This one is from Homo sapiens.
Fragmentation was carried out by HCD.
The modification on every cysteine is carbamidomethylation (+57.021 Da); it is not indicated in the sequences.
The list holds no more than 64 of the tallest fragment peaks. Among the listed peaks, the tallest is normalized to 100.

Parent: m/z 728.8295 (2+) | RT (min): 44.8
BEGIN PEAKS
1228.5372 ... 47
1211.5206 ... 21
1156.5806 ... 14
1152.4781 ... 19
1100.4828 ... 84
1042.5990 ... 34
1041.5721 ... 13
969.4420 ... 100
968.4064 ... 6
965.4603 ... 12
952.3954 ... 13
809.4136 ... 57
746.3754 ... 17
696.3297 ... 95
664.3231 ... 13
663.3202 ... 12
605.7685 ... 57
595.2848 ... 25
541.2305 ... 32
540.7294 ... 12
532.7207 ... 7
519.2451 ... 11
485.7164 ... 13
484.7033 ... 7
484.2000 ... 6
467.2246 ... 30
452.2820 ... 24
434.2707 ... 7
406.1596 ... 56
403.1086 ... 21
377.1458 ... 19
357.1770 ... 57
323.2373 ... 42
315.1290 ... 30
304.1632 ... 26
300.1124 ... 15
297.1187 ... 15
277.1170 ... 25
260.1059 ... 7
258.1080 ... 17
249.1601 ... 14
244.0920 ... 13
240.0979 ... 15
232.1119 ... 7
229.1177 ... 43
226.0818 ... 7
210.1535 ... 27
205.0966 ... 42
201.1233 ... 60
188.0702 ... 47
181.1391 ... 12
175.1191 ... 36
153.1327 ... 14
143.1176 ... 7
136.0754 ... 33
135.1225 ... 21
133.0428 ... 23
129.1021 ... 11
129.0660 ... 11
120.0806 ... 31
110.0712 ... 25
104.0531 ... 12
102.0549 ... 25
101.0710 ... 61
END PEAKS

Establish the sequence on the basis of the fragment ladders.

Precursor: m/z 728.8295; charge: 2+; neutral mass: 1455.644 Da.

y ladder (C-terminus first), start = water + proton (19.018):
y1 175.1191: +156.1013 = R
y2 304.1632: +129.0441 = E
y3 467.2246: +163.0614 = Y
y4 595.2848: +128.0602 = Q
y5 696.3297: +101.0449 = T
y6 809.4136: +113.0839 = L/I
y7 969.4420: +160.0284 = C(+57.02)
y8 1100.4828: +131.0408 = M
y9 1228.5372: +128.0544 = Q
Last y ion to MH+: 228.11 = possibly D + L/I, or E + V

Beginning at a proton (1.007), read the b ions from the N-terminus:
b2 229.1177: +228.1104 = possibly D + L/I, or E + V, or M + P
b3 357.1770: +128.0593 = Q

These steps get as far as [228.1104 Da]QMCLTQYER, leaving the gaps open. L = Leu or Ile.

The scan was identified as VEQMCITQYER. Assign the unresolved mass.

The gap of 228.1104 is VE, calculated 228.111.
Total: 1455.649 Da calculated, 1455.644 Da from the precursor.

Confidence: near certain, 99%
Identified fragments: 175.1191 is y1, 304.1632 is y2, 467.2246 is y3, 595.2848 is y4, 696.3297 is y5, 809.4136 is y6, 969.4420 is y7, 1100.4828 is y8, 1228.5372 is y9, 229.1177 is b2, 357.1770 is b3, 1211.5206 is y9-NH3, 605.7685 is y9-H2O^2, 201.1233 is a2, 232.1119 is internal QM-CO, 240.0979 is internal EQ-H2O, 258.1080 is internal EQ, 260.1059 is internal QM, 101.0710 is imm. Q, 102.0549 is imm. E, 104.0531 is imm. M, 133.0428 is imm. C(cam), 136.0754 is imm. Y